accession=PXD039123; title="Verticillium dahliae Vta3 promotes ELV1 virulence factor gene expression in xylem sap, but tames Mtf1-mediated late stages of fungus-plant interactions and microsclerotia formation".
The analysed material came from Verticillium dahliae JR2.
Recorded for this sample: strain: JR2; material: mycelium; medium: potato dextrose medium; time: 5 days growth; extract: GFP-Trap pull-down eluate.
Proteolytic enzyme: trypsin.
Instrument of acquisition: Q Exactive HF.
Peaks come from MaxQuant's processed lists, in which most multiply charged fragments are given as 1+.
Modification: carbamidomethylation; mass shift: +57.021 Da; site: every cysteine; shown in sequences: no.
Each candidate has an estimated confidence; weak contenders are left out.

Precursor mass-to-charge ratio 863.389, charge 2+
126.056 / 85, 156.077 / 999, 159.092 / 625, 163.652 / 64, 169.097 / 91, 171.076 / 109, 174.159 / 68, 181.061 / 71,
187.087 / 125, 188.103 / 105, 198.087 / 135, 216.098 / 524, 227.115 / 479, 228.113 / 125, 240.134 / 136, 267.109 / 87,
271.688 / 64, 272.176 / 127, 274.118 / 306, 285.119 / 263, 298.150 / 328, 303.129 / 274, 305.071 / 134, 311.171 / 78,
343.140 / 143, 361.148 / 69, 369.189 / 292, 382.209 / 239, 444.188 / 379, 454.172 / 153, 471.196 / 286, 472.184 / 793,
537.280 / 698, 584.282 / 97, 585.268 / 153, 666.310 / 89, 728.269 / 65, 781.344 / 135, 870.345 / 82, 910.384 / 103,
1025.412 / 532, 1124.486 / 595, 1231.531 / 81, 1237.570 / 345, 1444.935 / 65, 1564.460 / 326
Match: QSSWLVDEDEPAAAAH
Estimated probability: 99%
Mods: none; Chemical formula: C74H108N20O28; Matched intensity: 80%; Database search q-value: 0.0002; From protein: ATP synthase H chain (BJF96_g4765, A0A2J8EC52); Protein positions: 113-128; Taxon: Verticillium dahliae; Measured neutral mass: 1724.763 Da; Order taken from the database: Q1-S2, P11-A12
Peak labels:
156.077  y1
159.092  imm. W
169.097  internal-PA
188.103  a2
198.087  b2-H2O
216.098  b2
227.115  y2
240.134  internal-PAA
274.118  internal-SW
285.119  b3-H2O
298.150  y3
303.129  b3
311.171  internal-PAAA
343.140  internal-SSW-H2O
361.148  internal-SSW
369.189  y4
382.209  internal-PAAAA
471.196  b4-H2O
472.184  b4-NH3
537.280  y6
584.282  b5-H2O
585.268  b5-NH3
666.310  y7
781.344  y8
910.384  y9
1025.412  y10
1124.486  y11
1237.570  y12